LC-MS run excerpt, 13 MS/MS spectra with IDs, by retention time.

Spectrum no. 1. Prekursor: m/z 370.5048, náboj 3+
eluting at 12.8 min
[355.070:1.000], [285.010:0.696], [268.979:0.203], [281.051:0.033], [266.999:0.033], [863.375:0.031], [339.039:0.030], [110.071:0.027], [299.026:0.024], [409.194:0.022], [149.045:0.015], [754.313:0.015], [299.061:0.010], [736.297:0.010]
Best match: RHDEESHSL
Confidence: 0.90
Mods: none
Matched peaks: 409.194 is b3; 754.313 is b6; 736.297 is b6-H2O; 110.071 is imm. H

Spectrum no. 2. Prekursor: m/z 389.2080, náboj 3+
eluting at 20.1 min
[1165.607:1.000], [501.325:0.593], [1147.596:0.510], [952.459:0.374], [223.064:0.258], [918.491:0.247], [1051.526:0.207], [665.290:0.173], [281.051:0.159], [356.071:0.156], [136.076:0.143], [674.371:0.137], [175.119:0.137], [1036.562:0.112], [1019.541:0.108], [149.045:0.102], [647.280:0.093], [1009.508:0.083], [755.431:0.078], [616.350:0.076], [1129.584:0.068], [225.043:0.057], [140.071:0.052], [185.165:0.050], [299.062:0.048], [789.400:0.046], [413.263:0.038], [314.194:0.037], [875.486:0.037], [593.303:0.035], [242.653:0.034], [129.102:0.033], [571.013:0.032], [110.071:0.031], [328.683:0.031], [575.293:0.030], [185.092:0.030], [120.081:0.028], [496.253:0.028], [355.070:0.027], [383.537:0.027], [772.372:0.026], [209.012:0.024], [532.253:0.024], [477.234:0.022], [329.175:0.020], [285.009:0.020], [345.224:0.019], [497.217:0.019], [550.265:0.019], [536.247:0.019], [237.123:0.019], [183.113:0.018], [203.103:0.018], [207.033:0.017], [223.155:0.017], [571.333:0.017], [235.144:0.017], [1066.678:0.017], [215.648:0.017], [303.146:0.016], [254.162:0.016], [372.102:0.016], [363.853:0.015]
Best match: ETYRDAVRR
Confidence: 0.99
Mods: none
Matched peaks: 175.119 is y1; 215.648 is y3²⁺; 501.325 is y4; 616.350 is y5; 1036.562 is y8; 550.265 is b4; 665.290 is b5; 496.253 is b8²⁺; 314.194 is y2-NH3; 413.263 is y3-NH3; 242.653 is y4-NH3²⁺; 755.431 is y6-NH3; 918.491 is y7-NH3; 1019.541 is y8-NH3; 532.253 is b4-H2O; 647.280 is b5-H2O; 203.103 is a2; 383.537 is parent-NH3³⁺; 1165.607 is parent; 536.247 is int TYRD; 136.076 is imm. Y

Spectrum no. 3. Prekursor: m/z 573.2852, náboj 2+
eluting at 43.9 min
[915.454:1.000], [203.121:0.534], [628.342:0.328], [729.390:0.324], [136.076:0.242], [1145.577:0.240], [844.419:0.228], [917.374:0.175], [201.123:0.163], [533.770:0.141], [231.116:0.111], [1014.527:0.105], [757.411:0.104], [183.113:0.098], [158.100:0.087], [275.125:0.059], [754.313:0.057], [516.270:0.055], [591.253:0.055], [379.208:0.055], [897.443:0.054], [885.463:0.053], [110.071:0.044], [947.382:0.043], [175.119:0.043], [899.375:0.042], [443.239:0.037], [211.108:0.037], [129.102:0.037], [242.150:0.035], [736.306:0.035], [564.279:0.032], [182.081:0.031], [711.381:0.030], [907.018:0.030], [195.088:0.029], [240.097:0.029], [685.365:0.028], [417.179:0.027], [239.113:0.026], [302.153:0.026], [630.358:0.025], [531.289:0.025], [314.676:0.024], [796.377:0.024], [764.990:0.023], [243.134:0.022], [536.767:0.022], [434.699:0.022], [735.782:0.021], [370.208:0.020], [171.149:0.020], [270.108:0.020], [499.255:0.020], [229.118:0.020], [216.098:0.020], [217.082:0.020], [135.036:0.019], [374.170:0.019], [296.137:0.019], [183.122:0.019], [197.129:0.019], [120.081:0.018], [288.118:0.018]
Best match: MVADTPENLR
Confidence: 0.99
Mods: none
Matched peaks: 175.119 is y1; 531.289 is y4; 628.342 is y5; 314.676 is y5²⁺; 729.390 is y6; 844.419 is y7; 915.454 is y8; 1014.527 is y9; 231.116 is b2; 302.153 is b3; 417.179 is b4; 711.381 is y6-H2O; 897.443 is y8-H2O; 499.255 is y9-NH3²⁺; 203.121 is a2; 564.279 is parent-H2O²⁺; 217.082 is int DT; 270.108 is int ADT-H2O; 288.118 is int ADT

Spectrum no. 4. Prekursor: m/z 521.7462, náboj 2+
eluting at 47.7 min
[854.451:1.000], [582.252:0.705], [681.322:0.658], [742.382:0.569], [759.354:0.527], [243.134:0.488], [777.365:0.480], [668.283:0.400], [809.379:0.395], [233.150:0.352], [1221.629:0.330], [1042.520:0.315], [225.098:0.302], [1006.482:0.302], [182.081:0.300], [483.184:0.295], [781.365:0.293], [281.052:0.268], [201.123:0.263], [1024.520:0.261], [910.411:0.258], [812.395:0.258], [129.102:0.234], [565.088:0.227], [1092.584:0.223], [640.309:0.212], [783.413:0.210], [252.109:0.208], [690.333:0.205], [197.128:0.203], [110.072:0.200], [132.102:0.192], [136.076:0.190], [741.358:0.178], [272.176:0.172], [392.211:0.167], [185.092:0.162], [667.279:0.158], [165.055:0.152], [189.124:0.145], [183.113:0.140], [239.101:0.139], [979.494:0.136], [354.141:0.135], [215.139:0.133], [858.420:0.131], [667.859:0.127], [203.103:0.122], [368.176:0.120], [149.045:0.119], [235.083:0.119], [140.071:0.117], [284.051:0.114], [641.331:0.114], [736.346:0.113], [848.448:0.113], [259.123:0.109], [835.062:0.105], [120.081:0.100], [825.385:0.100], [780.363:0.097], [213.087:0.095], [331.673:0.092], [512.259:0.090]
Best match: ETATKWSGY
Confidence: 0.90
Mods: none
Matched peaks: 182.081 is y1; 239.101 is y2; 640.309 is y5; 741.358 is y6; 812.395 is y7; 213.087 is b2-H2O; 203.103 is a2; 136.076 is imm. Y
Likely co-fragmented peptide: SHEEVVQTL, charge 2, m/z 521.26; its peaks: 132.102 is y1; 225.098 is b2; 233.150 is y2; 354.141 is b3; 483.184 is b4; 582.252 is b5; 681.322 is b6; 809.379 is b7

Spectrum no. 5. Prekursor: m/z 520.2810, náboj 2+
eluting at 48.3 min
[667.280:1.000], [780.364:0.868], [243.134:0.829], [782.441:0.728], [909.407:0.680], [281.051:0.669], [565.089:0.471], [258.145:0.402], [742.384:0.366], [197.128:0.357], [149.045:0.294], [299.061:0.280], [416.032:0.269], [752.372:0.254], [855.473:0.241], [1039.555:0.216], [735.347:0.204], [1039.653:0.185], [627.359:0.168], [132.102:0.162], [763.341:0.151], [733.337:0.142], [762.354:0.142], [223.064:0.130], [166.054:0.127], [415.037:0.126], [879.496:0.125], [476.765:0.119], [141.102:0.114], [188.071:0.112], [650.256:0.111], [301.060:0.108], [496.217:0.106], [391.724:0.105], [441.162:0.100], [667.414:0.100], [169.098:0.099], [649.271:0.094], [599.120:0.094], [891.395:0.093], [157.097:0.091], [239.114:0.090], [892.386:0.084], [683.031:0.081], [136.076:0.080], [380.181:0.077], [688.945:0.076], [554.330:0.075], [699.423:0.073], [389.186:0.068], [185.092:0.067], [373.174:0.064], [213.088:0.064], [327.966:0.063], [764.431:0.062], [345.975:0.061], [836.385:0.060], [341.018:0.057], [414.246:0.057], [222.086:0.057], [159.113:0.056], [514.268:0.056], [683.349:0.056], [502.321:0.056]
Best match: SPLDNVRPAA
Confidence: 0.90
Mods: none
Matched peaks: 258.145 is y3; 414.246 is y4; 627.359 is y6; 742.384 is y7; 855.473 is y8; 476.765 is y9²⁺; 185.092 is b2; 157.097 is a2; 1039.555 is parent

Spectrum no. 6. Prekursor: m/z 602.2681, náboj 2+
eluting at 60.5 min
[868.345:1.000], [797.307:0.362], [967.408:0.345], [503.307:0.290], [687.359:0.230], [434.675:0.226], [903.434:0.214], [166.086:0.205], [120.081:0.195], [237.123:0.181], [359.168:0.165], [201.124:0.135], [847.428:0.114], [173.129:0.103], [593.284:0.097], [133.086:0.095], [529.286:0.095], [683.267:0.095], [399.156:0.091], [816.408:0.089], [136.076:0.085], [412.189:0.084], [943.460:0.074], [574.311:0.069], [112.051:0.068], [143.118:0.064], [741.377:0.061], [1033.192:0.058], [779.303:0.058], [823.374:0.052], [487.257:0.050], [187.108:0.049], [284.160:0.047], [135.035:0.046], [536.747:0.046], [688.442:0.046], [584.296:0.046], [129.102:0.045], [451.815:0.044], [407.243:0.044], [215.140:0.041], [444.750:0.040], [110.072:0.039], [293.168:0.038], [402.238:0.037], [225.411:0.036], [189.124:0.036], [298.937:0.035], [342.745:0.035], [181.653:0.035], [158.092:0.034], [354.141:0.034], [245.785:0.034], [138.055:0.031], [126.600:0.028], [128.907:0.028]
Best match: SHEDDVNAVAF
Confidence: 0.99
Mods: none
Matched peaks: 166.086 is y1; 237.123 is y2; 354.141 is b3; 683.267 is b6; 797.307 is b7; 399.156 is b7²⁺; 868.345 is b8; 434.675 is b8²⁺; 967.408 is b9; 779.303 is b7-H2O; 110.072 is imm. H; 120.081 is imm. F

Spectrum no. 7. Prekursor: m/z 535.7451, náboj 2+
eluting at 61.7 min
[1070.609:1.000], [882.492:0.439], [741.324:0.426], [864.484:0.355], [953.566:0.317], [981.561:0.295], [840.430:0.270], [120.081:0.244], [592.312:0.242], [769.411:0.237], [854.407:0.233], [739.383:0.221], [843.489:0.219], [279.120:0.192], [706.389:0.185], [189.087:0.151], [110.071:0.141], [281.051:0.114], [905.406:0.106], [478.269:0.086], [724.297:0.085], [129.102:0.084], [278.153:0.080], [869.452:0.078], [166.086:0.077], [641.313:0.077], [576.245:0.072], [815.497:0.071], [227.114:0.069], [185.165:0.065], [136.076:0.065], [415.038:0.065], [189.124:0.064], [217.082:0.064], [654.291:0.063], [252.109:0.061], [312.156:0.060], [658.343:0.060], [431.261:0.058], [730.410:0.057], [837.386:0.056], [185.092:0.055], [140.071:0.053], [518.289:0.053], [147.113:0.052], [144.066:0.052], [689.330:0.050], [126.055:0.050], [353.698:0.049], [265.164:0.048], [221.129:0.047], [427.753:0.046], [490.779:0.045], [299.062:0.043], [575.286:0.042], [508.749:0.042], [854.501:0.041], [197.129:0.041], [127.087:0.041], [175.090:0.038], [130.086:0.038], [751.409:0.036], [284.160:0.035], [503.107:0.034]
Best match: DTISKMNDF
Confidence: 0.99
Mods: none
Matched peaks: 166.086 is y1; 654.291 is y5; 741.324 is y6; 854.407 is y7; 217.082 is b2; 905.406 is b8; 724.297 is y6-NH3; 837.386 is y7-NH3; 312.156 is b3-H2O; 189.087 is a2; 120.081 is imm. F

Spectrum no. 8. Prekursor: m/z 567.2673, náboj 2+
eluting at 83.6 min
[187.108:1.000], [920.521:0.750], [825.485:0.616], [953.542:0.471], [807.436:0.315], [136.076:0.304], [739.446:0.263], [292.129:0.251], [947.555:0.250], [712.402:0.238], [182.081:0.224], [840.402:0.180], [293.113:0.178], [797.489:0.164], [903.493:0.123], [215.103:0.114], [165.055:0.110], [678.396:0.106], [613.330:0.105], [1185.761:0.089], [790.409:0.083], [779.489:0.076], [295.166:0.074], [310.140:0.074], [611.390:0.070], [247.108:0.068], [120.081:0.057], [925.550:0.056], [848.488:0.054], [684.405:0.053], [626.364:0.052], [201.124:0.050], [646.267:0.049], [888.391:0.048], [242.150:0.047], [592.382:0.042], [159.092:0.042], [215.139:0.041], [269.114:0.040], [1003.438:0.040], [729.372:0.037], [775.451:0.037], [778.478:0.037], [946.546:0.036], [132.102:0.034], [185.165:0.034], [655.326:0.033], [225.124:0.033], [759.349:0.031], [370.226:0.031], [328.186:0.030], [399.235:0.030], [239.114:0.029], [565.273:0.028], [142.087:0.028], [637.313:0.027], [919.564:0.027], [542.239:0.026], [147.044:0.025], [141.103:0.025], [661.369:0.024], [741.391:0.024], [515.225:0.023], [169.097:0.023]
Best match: YHDVMLENL
Confidence: 0.90
Mods: none
Matched peaks: 132.102 is y1; 515.225 is b4; 646.267 is b5; 759.349 is b6; 888.391 is b7; 136.076 is imm. Y
Likely co-fragmented peptide: DVIERVIQY, charge 2, m/z 567.81; its peaks: 182.081 is y1; 215.103 is b2; 310.140 is y2; 328.186 is b3; 613.330 is b5; 678.396 is y5; 712.402 is b6; 807.436 is y6; 825.485 is b7; 920.521 is y7; 953.542 is b8

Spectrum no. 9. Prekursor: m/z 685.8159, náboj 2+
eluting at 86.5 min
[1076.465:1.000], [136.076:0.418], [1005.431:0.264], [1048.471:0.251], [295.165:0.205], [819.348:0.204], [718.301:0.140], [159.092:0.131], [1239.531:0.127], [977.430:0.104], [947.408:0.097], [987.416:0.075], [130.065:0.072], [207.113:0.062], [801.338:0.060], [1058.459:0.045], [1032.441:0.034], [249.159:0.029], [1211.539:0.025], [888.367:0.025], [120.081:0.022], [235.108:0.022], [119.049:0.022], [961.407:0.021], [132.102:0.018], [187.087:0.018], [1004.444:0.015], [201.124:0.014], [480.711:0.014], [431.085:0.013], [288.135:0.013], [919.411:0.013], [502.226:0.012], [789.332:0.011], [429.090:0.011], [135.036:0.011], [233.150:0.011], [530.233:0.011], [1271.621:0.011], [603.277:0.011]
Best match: TRDETDTWAYI
Confidence: 0.99
Mods: none
Matched peaks: 132.102 is y1; 295.165 is y2; 502.226 is b4; 603.277 is b5; 718.301 is b6; 819.348 is b7; 1005.431 is b8; 1076.465 is b9; 1239.531 is b10; 801.338 is b7-H2O; 987.416 is b8-H2O; 1058.459 is b9-H2O; 977.430 is a8; 1048.471 is a9; 1211.539 is a10; 207.113 is int AY-CO; 235.108 is int AY; 288.135 is int TW; 136.076 is imm. Y; 159.092 is imm. W

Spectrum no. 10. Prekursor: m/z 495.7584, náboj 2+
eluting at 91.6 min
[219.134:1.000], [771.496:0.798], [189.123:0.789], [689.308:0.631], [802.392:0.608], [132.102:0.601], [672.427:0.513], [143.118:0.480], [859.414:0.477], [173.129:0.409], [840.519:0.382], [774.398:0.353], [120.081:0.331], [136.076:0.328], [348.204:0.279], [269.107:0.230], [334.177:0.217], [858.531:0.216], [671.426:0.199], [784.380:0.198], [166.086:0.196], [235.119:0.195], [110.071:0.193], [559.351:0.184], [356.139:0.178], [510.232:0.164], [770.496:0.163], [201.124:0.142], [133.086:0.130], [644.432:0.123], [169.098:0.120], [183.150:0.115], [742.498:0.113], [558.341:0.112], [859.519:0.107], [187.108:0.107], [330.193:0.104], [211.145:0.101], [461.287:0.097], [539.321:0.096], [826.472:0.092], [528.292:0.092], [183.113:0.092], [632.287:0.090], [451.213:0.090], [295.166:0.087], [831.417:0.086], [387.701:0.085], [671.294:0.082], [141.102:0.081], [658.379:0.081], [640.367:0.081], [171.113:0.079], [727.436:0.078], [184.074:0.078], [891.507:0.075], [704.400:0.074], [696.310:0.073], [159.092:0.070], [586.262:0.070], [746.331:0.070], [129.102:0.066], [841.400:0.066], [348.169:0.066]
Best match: MHSLYGLGL
Confidence: 0.99
Mods: none
Matched peaks: 132.102 is y1; 189.123 is y2; 269.107 is b2; 356.139 is b3; 632.287 is b5; 689.308 is b6; 802.392 is b7; 859.414 is b8; 171.113 is y2-H2O; 704.400 is y7-H2O; 451.213 is b4-H2O; 671.294 is b6-H2O; 784.380 is b7-H2O; 841.400 is b8-H2O; 774.398 is a7; 831.417 is a8; 334.177 is int LYG; 110.071 is imm. H; 136.076 is imm. Y

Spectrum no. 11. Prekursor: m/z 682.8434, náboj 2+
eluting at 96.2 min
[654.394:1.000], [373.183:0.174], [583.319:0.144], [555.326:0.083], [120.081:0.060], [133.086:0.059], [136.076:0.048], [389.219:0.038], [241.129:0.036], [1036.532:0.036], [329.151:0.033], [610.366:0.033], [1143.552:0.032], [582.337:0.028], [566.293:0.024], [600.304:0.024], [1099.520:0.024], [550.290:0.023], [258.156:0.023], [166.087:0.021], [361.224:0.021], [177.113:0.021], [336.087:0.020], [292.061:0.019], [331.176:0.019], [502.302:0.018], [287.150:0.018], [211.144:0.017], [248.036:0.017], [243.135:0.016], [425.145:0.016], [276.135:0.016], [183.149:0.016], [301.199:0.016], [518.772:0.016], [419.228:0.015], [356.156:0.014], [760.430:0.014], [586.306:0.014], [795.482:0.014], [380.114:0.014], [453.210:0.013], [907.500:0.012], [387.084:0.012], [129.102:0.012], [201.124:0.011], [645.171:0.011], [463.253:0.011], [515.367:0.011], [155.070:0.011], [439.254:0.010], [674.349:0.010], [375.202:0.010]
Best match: KHFHPLFEYF
Confidence: 0.90
Mods: none
Matched peaks: 166.087 is y1; 329.151 is y2; 1099.520 is y8; 550.290 is b4; 760.430 is b6; 907.500 is b7; 1036.532 is b8; 518.772 is b8²⁺; 600.304 is b9²⁺; 120.081 is imm. F; 136.076 is imm. Y

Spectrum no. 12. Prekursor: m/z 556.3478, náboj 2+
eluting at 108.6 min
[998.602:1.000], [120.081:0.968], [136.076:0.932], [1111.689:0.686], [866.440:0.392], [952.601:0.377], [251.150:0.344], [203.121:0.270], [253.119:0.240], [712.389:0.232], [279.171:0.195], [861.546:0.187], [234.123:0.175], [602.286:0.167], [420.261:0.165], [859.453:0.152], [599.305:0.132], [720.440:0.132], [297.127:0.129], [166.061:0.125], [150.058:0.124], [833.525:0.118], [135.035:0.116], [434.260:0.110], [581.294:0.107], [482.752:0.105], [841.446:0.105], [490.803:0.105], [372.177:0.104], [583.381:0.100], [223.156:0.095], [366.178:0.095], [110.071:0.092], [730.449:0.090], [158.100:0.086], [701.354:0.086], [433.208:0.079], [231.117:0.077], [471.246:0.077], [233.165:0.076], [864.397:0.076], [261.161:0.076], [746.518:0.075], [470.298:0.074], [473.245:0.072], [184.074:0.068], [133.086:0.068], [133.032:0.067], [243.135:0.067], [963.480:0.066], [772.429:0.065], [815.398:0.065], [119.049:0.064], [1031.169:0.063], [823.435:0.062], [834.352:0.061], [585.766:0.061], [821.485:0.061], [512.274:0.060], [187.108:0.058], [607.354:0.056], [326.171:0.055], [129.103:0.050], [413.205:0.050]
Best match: IHDIKLLFL
Confidence: 0.99
Mods: none
Matched peaks: 279.171 is y2; 746.518 is y6; 861.546 is y7; 998.602 is y8; 251.150 is b2; 366.178 is b3; 607.354 is b5; 720.440 is b6; 833.525 is b7; 490.803 is b8²⁺; 261.161 is y2-H2O; 223.156 is a2; 1111.689 is parent; 470.298 is int DIKL; 110.071 is imm. H; 120.081 is imm. F
Likely co-fragmented peptide: MVIEEVNFM, charge 2, m/z 556.26; its peaks: 150.058 is y1; 231.117 is b2; 297.127 is y2; 473.245 is b4; 602.286 is b5; 701.354 is b6; 815.398 is b7

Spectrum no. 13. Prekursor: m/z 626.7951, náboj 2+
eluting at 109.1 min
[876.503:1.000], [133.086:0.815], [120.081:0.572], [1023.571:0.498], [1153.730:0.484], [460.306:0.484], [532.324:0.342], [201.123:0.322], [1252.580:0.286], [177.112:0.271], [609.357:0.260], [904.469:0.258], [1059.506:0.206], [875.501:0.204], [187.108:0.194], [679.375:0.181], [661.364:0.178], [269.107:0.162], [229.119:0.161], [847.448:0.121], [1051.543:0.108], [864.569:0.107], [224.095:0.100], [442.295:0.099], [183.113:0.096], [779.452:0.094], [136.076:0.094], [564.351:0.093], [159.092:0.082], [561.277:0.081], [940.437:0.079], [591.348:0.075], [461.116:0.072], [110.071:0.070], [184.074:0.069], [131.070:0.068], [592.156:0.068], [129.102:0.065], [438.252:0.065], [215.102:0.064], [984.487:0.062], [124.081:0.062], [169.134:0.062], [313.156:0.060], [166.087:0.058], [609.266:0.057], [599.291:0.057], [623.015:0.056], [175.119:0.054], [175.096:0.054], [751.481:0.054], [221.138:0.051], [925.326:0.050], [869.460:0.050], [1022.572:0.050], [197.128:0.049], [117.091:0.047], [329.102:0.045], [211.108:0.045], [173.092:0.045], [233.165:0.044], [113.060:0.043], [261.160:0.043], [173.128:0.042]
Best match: MHDWKELFF
Confidence: 0.90
Mods: none
Matched peaks: 166.087 is y1; 313.156 is y2; 869.460 is y6; 984.487 is y7; 561.277 is y8²⁺; 269.107 is b2; 940.437 is b7; 1252.580 is parent; 110.071 is imm. H; 120.081 is imm. F; 159.092 is imm. W

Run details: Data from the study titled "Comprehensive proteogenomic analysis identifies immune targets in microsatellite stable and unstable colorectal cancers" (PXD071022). Species sampled: Homo sapiens. Sample details: material: primary tumor tissue (colon); clinical group: colorectal adenocarcinoma; extract: HLA class I peptides (W6/32 immunoprecipitation). The spectra come from peptides that were not subjected to protease digestion. Note that the instrument was Orbitrap Ascend.